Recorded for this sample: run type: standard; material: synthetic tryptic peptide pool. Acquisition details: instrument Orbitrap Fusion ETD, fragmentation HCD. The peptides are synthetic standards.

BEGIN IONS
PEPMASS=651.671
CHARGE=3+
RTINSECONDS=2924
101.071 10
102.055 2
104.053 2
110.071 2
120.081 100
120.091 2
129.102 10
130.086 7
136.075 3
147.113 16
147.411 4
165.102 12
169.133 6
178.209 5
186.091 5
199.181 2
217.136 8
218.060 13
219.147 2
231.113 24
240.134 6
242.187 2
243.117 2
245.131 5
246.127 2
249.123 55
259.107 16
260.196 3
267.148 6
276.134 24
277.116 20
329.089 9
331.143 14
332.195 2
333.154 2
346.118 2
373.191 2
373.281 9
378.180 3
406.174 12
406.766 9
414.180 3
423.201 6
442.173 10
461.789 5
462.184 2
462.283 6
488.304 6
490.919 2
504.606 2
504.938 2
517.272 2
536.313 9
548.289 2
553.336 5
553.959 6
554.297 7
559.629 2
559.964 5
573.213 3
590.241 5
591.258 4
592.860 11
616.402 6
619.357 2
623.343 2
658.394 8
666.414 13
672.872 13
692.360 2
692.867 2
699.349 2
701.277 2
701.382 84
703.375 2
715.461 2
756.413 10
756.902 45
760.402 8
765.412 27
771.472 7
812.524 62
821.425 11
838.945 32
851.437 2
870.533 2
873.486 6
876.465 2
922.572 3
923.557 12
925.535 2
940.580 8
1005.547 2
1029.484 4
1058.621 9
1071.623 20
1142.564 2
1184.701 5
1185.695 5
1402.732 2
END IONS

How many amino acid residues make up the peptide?
Length: 16 residues.

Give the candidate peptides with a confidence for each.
{"EFFQGC[+57.0215]IMQPVKDLLK": "99%"}

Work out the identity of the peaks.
[(120.081, "Imm-F"), (701.382, "y12^2+"), (812.524, "y7"), (249.123, "a2"), (756.902, "y13-NH3^2+"), (838.945, "y14^2+"), (765.412, "y13^2+"), (276.134, "int(FQ)"), (277.116, "b2"), (1071.623, "y9"), (147.113, "y1"), (259.107, "b2-H2O"), (331.143, "int(GC[+57.0215]I)"), (666.414, "int(PVKDLL)"), (672.872, "y11^2+"), (218.060, "int(GC[+57.0215])"), (406.174, "b3-H2O"), (923.557, "y8-NH3"), (592.860, "y10^2+"), (129.102, "y1-H2O"), (756.413, "y13-H2O^2+"), (101.071, "Imm-Q"), (406.766, "y7^2+"), (373.281, "y3"), (536.313, "y9^2+"), (217.136, "int(IM-CO)"), (940.580, "y8"), (130.086, "y1-NH3"), (616.402, "y5"), (423.201, "int(FFQ)"), (462.283, "y8-NH3^2+"), (488.304, "y4"), (1185.695, "y10 isotope"), (245.131, "int(IM)"), (1184.701, "y10"), (553.336, "int(PVKDL)"), (186.091, "int(QG)"), (461.789, "y8-H2O^2+"), (591.258, "b5-H2O"), (922.572, "y8-H2O"), (260.196, "y2"), (462.184, "int(GC[+57.0215]IM)"), (104.053, "Imm-M"), (373.191, "int(IMQ)"), (333.154, "int(FQG)"), (692.867, "y12-NH3^2+"), (346.118, "int(QGC[+57.0215])"), (102.055, "a1"), (559.629, "y14^3+"), (242.187, "y2-H2O")]